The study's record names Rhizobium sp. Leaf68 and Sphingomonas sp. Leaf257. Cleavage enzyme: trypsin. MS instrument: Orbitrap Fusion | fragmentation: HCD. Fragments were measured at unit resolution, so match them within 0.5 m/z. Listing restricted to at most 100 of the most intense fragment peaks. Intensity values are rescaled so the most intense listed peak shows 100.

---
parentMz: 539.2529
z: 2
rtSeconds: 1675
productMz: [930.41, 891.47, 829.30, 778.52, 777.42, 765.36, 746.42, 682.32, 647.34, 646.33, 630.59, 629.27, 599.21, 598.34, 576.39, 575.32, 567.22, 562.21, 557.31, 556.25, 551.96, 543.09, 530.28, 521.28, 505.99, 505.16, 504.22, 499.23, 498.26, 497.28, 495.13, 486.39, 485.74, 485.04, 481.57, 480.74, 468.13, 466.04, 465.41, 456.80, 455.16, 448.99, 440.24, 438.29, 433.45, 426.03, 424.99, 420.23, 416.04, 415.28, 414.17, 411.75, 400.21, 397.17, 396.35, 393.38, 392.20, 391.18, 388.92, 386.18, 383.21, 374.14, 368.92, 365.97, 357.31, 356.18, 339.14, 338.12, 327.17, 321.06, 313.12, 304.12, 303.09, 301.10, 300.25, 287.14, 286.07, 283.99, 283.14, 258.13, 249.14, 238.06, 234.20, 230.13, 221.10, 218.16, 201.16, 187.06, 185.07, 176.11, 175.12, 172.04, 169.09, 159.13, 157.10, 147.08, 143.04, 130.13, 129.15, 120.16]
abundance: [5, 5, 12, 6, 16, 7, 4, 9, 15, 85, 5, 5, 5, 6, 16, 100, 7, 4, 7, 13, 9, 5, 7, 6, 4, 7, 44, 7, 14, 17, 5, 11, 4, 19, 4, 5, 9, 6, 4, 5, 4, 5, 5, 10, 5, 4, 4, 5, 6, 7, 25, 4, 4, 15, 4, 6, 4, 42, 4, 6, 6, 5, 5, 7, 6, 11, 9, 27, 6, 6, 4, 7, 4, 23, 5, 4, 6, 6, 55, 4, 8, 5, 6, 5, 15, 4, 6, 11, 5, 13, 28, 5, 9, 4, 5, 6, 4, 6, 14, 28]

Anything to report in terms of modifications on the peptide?
Negative.

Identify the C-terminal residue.
R = arginine.

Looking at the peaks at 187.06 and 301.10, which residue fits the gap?
The spacing comes out at 114.04. That corresponds to asparagine (N), residue mass 114.04.

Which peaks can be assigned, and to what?
175.12 (y1), 304.12 (y2), 391.18 (y3), 504.22 (y4), 575.32 (y5), 646.33 (y6), 777.42 (y7), 891.47 (y8), 187.06 (b2), 301.10 (b3), 157.10 (y1-H2O), 374.14 (y3-NH3), 629.27 (y6-NH3), 930.41 (y9-H2O), 169.09 (b2-H2O), 283.14 (b3-H2O), 414.17 (b4-H2O), 556.25 (b6-H2O), 159.13 (a2), 392.20 (y3 13C), 415.28 (b4-H2O 13C), 505.16 (y4 13C), 576.39 (y5 13C), 647.34 (y6 13C), 778.52 (y7 13C)

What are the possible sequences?
EGNMAALSER (0.99)

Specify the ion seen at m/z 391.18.
m/z 391.18 is due to y3, that is, the last 3 residues (SER), charge 1+.

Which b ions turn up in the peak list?
b2 and b3.

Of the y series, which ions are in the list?
y1, y2, y3, y4, y5, y6, y7 and y8.

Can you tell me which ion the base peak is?
m/z 575.32 is identified as y5, representing the last 5 residues (ALSER), charge 1+.